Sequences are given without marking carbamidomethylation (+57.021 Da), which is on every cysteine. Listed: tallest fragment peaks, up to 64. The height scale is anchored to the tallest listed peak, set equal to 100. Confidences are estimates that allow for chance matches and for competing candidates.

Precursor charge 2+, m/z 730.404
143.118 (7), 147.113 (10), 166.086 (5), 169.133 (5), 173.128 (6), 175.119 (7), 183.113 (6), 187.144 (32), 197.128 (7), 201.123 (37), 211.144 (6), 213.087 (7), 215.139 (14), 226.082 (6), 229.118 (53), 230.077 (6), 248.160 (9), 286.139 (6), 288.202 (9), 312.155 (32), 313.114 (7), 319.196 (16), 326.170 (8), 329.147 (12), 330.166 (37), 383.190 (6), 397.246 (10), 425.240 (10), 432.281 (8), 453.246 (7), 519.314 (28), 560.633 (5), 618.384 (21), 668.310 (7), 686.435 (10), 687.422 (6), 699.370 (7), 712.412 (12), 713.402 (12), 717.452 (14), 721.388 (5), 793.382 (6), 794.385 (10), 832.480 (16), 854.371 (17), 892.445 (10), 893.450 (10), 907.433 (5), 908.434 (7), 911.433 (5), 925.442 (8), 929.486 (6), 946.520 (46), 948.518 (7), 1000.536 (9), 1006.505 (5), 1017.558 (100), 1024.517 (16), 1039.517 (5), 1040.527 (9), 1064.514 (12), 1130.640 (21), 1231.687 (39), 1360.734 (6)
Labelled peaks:
* 147.113 = y1
* 248.160 = y2
* 319.196 = y3
* 432.281 = y4
* 519.314 = y5
* 618.384 = y6
* 717.452 = y7
* 832.480 = y8
* 946.520 = y9
* 1017.558 = y10
* 1130.640 = y11
* 1231.687 = y12
* 1360.734 = y13
* 229.118 = b2
* 330.166 = b3
* 929.486 = y9-NH3
* 1000.536 = y10-NH3
* 312.155 = b3-H2O
* 425.240 = b4-H2O
* 201.123 = a2
* 187.144 = TI-CO internal
* 197.128 = TI-H2O internal
* 215.139 = TI internal
* 230.077 = ND internal
* 329.147 = NDV internal
Top hit: VETIANDVVSLATK
Probability correct: 0.99
PTMs: none
Monoisotopic mass: 1458.7930 Da
Backbone bonds with an ion: 13 of 13
Protein: Dihydrolipoyllysine-residue acetyltransferase component of pyruvate dehydrogenase complex, mitochondrial (DLAT, P10515)
Stretches of unproven order: none

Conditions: Species: Homo sapiens. Sample conditions: strain: NB4; material: cells; medium: RPMI-1640; method: label-free nanoLC-MS/MS, Q Exactive, Top10 HCD. Precursors were fragmented using HCD.